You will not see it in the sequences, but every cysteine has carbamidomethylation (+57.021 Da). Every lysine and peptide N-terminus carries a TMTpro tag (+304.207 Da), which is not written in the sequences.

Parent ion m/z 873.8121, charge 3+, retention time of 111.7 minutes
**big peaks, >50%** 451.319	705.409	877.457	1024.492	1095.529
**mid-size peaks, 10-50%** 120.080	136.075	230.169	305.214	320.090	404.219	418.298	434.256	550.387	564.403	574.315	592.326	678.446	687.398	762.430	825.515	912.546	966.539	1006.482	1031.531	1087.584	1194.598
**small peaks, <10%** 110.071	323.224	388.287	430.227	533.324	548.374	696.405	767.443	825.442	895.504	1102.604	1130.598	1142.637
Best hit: EGTIGDM(ox)AVLGITESFQVK 99%
Modified residues: oxidation on M7
Calculated mass: 2618.4123 Da
Error: +0.8 ppm
Matched intensity: 77%
Backbone bonds with an ion: 14 of 18
Species: Mus musculus
Stretches of unproven order: G2-T3, L10-I12, T13-E14
Matched peaks: 120.080 is Imm-F, 305.214 is whole tag, 320.090 is int GDM(ox), 434.256 is b1, 451.319 is y1, 550.387 is y2, 574.315 is b3-H2O, 592.326 is b3, 678.446 is y3, 687.398 is b4-H2O, 705.409 is b4, 762.430 is b5, 825.515 is y4, 877.457 is b6, 912.546 is y5, 1006.482 is b7-H2O, 1024.492 is b7, 1031.531 is b8-CH4SO, 1095.529 is b8, 1130.598 is b9-CH4SO, 1142.637 is y7, 1194.598 is b9

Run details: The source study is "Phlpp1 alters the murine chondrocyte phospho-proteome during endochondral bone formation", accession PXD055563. The origin of the sample is Mus musculus. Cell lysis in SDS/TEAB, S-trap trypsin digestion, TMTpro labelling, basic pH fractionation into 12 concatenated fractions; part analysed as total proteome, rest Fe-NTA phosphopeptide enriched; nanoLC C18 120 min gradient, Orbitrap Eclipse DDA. Recorded for this sample: material: chondrocytes; extract: total protein (unenriched); fraction: 03. The protease used was trypsin.